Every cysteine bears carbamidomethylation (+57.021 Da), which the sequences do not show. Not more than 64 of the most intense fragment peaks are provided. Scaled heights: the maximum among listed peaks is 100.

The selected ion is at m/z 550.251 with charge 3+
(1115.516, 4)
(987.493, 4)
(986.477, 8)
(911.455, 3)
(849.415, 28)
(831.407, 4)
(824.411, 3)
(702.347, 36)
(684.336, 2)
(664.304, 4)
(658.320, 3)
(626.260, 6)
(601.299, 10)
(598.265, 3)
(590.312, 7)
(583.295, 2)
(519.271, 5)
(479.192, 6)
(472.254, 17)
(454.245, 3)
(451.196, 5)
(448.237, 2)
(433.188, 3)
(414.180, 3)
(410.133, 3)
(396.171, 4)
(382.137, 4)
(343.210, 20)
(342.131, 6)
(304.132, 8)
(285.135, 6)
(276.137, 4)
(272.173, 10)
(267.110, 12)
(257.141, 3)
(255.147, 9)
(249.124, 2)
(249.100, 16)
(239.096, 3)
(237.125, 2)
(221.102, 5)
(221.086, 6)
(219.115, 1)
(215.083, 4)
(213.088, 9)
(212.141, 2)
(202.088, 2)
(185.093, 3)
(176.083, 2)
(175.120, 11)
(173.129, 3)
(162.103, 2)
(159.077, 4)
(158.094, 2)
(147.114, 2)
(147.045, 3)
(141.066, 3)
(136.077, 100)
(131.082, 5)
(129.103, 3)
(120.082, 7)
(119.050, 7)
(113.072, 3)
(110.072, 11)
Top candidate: GTYPDEHFTEEAPR [0.99]
Modified residues: none | Backbone bonds with an ion: 11 of 13 | Residues whose order the peaks leave open: G1-T2, P4-D5
Assignments: H immonium 110.07; F immonium 120.08; a2 131.08; Y immonium 136.08; b2-H2O 141.07; y1-NH3 158.09; b2 159.08; y1 175.12; internal PD-CO 185.09; internal PD 213.09; internal EH-H2O 249.10; internal FT 249.12; y2-NH3 255.15; internal HF-CO 257.14; internal EH 267.11; y2 272.17; internal HF 285.14; b3-H2O 304.13; internal PDE 342.13; y3 343.21; internal DEH 382.14; internal EHF-H2O 396.17; internal EHF 414.18; y4-H2O 454.25; y4 472.25; internal PDEH 479.19; y5 601.30; internal PDEHF 626.26; y11++ 664.30; y6-H2O 684.34; y6 702.35; y7-H2O 831.41; y7 849.42; y8 986.48; y9 1115.52

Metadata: The sample analysed here came from Homo sapiens. How were the ions fragmented? By HCD.